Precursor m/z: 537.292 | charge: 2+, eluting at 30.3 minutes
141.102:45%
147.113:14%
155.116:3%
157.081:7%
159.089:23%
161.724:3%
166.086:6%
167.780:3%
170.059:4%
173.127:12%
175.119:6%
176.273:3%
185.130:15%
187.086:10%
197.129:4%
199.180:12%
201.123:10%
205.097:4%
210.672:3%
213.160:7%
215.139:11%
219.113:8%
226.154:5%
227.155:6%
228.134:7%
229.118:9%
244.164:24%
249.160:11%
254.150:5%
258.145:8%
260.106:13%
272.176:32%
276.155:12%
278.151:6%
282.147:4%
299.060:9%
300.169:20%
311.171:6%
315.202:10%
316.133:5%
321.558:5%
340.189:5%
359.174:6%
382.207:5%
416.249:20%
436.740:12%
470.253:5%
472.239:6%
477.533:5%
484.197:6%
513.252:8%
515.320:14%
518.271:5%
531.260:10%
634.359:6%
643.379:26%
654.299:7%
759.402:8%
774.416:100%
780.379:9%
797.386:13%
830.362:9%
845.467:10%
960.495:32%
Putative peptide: IWMQVTAPK, 99%
Modified residues: none
Intensity explained: 52%
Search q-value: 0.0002
Protein: Aldehyde dehydrogenase family 7 member B4 (ALDH7B4, Q9SYG7)
Species: Arabidopsis thaliana
Stretches of unproven order: none
Fragment assignments:
y1 +K 147.113
y2 +P 244.164
y3 +A 315.202
y4 +T 416.249
y5 +V 515.320
y6 +Q 643.379
y7 +M 774.416
y8 +W 960.495
b2 +IW 300.169
y2-18 226.154
y5-18^2 249.160
y8-17^2 472.239
a2 272.176
internal-VT-28 173.127
internal-VT 201.123
internal-QV 228.134
internal-MQ 260.106
internal-MQV 359.174
imm W 159.089

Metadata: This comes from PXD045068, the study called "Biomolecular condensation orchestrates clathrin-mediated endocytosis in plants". The analysed material came from Arabidopsis thaliana. The sample: strain: PSB-D; material: cell suspension culture. Protease used: trypsin. Data acquired on Q Exactive.